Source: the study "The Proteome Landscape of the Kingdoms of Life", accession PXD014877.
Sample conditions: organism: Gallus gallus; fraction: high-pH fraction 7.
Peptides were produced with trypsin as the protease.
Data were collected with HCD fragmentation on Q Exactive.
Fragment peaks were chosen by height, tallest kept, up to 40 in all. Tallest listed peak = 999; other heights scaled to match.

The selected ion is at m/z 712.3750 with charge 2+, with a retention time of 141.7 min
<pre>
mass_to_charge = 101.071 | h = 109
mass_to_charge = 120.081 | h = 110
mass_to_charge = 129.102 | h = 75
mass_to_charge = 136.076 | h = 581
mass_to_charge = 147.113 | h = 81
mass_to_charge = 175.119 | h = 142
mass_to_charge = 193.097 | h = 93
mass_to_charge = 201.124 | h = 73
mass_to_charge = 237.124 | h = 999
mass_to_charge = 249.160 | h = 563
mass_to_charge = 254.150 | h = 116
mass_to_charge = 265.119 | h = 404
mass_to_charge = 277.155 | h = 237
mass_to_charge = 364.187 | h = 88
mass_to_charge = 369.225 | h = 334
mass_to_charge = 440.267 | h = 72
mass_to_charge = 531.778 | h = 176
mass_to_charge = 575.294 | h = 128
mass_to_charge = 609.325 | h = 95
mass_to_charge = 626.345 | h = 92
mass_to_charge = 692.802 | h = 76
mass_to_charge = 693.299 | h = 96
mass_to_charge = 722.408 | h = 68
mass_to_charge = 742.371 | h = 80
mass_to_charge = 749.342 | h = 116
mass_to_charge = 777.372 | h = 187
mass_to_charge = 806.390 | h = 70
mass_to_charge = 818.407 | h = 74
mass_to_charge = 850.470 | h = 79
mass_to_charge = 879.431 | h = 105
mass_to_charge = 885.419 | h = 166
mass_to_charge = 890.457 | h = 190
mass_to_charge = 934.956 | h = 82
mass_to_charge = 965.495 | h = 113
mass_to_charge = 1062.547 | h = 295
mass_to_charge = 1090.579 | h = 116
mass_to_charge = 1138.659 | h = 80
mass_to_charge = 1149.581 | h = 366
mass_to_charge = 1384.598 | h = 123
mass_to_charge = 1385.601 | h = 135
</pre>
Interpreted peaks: 136.076 -> immonium Y, 890.457 -> y8+, 777.372 -> y7+, 175.119 -> y1+, 1090.579 -> y10+, 193.097 -> a2+
Peptide candidates:
1. GYLSLLTESGEVR [moderate, 70%]